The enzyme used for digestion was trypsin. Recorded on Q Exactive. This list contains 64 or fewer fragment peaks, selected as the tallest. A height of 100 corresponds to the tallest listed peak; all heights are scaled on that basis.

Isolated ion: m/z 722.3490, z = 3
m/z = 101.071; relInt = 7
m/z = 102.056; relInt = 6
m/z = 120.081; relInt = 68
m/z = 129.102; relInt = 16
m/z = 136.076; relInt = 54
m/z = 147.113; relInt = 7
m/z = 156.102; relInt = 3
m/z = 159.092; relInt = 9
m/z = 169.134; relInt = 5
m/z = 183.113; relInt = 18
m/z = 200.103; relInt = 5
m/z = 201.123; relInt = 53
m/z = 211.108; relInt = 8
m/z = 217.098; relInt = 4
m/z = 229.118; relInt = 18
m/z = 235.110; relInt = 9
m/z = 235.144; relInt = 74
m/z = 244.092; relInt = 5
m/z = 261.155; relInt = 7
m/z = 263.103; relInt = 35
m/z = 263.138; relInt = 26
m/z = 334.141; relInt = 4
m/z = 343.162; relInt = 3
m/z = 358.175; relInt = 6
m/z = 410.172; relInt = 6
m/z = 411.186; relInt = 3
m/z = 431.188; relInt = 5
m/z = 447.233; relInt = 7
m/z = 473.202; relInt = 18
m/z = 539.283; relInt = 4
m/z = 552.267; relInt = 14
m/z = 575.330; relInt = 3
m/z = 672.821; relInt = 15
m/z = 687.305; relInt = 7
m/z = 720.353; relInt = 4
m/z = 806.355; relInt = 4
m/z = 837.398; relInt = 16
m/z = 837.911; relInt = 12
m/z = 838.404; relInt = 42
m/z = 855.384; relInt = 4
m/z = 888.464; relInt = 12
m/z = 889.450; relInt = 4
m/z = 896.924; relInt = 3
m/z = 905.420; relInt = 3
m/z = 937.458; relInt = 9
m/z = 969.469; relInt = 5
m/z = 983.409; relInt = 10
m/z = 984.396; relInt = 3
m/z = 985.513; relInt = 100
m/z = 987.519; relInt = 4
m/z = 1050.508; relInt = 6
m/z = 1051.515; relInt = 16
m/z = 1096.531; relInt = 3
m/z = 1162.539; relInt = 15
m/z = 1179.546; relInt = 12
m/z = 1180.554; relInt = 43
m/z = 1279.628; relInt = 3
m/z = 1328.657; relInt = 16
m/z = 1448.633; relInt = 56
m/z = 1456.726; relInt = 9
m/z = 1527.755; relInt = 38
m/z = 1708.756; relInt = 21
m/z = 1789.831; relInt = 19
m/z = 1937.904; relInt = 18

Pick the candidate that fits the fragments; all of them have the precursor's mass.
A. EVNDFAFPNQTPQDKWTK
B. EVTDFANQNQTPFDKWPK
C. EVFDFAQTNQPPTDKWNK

Candidate C.

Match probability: 99%
Interpreted peaks:
- Imm-Q, 101.071
- a(1), 102.056
- Imm-F, 120.081
- y(1)-H2O, 129.102
- y(1), 147.113
- Imm-W, 159.092
- internal-AQ, 200.103
- a(2), 201.123
- b(2)-H2O, 211.108
- b(2), 229.118
- internal-FD-CO, 235.110
- y(2), 261.155
- internal-FD, 263.103
- internal-DFA, 334.141
- b(3)-H2O, 358.175
- internal-FDF, 410.172
- internal-PPTD, 411.186
- y(3), 447.233
- b(4)-H2O, 473.202
- internal-PPTDK, 539.283
- y(4), 575.330
- y(12)-NH3^2+, 720.353
- y(14)^2+, 837.911
- y(7), 888.464
- y(8), 985.513
- y(9)-NH3, 1096.531
- y(11), 1328.657
- y(12), 1456.726
- y(13), 1527.755
- y(15), 1789.831